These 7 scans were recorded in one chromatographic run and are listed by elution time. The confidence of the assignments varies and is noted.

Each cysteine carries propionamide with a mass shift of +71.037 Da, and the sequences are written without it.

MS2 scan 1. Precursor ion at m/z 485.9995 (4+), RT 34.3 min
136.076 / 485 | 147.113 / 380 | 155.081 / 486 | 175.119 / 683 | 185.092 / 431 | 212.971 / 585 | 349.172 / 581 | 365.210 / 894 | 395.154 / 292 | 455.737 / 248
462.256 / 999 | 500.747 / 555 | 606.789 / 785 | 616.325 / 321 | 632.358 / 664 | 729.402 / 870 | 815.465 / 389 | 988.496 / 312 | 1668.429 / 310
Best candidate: KVEDEKPSSPDPGILSDK
Confidence: 0.90
Other possibilities: -
Protein's organism: Bos taurus
Measured neutral mass: 1939.969 Da
Labelled peaks: y1 147.113, y3 349.172, y4 462.256, y6 632.358, y7 729.402, y7 2+ 365.210, b9 2+ 500.747, b11 2+ 606.789, internal-PG 155.081, internal-PS 185.092

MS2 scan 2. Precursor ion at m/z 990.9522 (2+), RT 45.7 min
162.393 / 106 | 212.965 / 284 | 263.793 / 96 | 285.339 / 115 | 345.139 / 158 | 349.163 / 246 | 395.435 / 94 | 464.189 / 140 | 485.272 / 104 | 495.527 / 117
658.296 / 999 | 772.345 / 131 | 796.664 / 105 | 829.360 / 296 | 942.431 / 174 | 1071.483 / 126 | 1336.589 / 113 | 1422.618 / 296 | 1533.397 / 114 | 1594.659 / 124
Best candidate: IDSAATSTYELGNPPDCR
Confidence: 0.90
Other possibilities: -
Protein's organism: Bos taurus
Measured neutral mass: 1979.890 Da
Labelled peaks: y2 349.163, y3 464.189, y5 658.296, y6 772.345, y7 829.360, y8 942.431, y9 1071.483, y12 1422.618, internal-DSAA 345.139

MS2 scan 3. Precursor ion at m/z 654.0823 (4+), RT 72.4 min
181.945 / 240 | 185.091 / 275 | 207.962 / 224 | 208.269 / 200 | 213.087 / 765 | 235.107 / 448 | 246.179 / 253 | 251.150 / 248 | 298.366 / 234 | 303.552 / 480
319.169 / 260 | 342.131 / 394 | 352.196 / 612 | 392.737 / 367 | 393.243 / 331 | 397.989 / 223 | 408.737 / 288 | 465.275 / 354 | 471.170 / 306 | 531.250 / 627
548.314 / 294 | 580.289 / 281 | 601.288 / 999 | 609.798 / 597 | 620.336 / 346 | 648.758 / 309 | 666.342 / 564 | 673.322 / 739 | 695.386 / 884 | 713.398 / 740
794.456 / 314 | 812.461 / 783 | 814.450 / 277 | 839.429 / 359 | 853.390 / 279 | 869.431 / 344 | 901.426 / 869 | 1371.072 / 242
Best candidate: TIHLTFVPDEEIGGHQGM[+15.9949]ELFVK
Confidence: 0.90
Other possibilities: -
Protein's organism: Bos taurus
Measured neutral mass: 2612.300 Da
Labelled peaks: y2 246.179, y3 393.243, y7 839.429, y11 2+ 609.798, y12 2+ 666.342, y16 2+ 901.426, y16 3+ 601.288, b3 352.196, b4 465.275, b6 713.398, b7 812.461, b5-H2O 548.314, b6-H2O 695.386, b7-H2O 794.456, internal-PD-CO 185.091, internal-PD 213.087, internal-IH 251.150, internal-PDEE 471.170

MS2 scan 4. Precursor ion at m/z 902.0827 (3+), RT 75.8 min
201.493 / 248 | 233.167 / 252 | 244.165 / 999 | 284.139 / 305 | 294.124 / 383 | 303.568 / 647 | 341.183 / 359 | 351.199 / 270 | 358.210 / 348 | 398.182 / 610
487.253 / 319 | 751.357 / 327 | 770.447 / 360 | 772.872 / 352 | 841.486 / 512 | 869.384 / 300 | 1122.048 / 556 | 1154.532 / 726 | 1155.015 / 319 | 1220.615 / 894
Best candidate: NPWSM[+15.9949]DENLMHISYEAGILENPK
Confidence: 0.45
Other possibilities: NPWSMDENLM[+15.9949]HISYEAGILENPK (0.45)
The site of the modification is ambiguous.
Protein's organism: Bos taurus
Measured neutral mass: 2703.226 Da
Labelled peaks for the leading candidate: y2 244.165, y3 358.210, y4 487.253, y7 770.447, y8 841.486, y11 1220.615, b3 398.182, y3-NH3 341.183, internal-PW 284.139

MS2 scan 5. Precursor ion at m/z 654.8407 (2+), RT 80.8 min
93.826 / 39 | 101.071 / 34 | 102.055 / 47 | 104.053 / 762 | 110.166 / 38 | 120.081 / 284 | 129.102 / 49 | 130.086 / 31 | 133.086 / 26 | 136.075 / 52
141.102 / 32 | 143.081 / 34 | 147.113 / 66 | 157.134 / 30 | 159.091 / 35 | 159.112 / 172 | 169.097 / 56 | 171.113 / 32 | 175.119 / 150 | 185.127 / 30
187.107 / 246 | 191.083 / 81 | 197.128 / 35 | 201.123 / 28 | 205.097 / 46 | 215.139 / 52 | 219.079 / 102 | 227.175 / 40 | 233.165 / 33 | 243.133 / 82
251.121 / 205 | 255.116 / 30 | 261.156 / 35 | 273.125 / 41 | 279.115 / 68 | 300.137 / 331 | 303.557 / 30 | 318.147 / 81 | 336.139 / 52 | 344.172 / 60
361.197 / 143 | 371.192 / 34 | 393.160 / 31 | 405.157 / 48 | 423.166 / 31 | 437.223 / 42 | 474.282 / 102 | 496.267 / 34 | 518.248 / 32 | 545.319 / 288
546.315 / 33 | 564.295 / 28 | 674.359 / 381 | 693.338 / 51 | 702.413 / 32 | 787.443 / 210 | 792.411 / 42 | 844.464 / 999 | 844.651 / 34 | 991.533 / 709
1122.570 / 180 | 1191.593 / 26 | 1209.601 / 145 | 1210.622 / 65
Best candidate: VSMFGLEAIWR
Confidence: 0.99
Other possibilities: -
Protein's organism: Bos taurus
Measured neutral mass: 1307.667 Da
Labelled peaks: y1 175.119, y2 361.197, y3 474.282, y4 545.319, y5 674.359, y6 787.443, y7 844.464, y8 991.533, y8 2+ 496.267, y9 1122.570, y10 1209.601, b2 187.107, b3 318.147, y2-NH3 344.172, y10-H2O 1191.593, b2-H2O 169.097, b3-H2O 300.137, a2 159.112, internal-AI-CO 157.134, internal-GL 171.113, internal-AI 185.127, internal-SM-CO 191.083, internal-FG 205.097, internal-LE-CO 215.139, internal-SM 219.079, internal-LE 243.133, internal-MF-CO 251.121, internal-MF 279.115, internal-MFG 336.139, internal-GLEA 371.192, internal-SMFG 423.166, immonium E 102.055, immonium M 104.053, immonium F 120.081, immonium W 159.091

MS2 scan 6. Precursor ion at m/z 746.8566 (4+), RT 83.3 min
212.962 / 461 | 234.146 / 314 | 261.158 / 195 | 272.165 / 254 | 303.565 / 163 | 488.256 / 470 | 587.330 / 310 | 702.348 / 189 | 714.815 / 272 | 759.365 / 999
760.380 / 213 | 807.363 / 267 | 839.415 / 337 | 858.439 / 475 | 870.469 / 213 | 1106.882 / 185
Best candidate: SALQEMGVEAHEAIM[+15.9949]IGDDIVGDVGGAQR
Confidence: 0.50
Other possibilities: SALQEM[+15.9949]GVEAHEAIMIGDDIVGDVGGAQR (0.40)
The site of the modification is ambiguous.
Protein's organism: Bos taurus
Measured neutral mass: 2983.397 Da
Labelled peaks for the leading candidate: y5 488.256, y6 587.330, y7 702.348, y8 759.365, y9 858.439, b15 2+ 807.363

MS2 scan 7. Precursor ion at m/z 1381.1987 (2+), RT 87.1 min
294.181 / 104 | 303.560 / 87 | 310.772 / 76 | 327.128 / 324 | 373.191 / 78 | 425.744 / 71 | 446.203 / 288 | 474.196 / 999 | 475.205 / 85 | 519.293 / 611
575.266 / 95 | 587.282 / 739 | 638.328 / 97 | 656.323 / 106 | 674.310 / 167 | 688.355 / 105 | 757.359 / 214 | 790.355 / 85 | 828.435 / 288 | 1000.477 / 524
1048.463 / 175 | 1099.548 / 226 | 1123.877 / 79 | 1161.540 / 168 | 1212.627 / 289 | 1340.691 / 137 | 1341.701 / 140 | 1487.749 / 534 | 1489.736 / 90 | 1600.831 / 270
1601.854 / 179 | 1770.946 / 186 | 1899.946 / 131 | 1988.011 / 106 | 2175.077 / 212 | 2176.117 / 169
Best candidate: [-17.0265]-QSGAFLSTSEGLIFQLVGDATHPQFK
Confidence: 0.99
Other possibilities: -
Protein's organism: Bos taurus
Measured neutral mass: 2760.383 Da
Labelled peaks: y2 294.181, y4 519.293, y7 828.435, y9 1000.477, y10 1099.548, y11 1212.627, y12 1340.691, y13 1487.749, y14 1600.831, y16 1770.946, y20 2175.077, b4 327.128, b5 474.196, b6 587.282, b7 674.310, b11 1048.463, b12 1161.540, b8-H2O 757.359, a5 446.203, y12 iso1 1341.701

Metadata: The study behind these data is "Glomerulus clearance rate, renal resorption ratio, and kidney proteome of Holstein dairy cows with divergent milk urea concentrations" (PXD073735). The sample is from Bos taurus. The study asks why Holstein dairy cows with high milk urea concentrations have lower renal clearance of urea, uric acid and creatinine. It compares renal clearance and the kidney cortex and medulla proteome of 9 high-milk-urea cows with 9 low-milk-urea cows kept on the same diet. Conditions of this sample: strain: German Holstein; material: kidney cortex and medulla; medium: total mixed ration, 15% crude protein. The peptides come from proteins digested with trypsin. The instrument in this experiment was Q Exactive HF.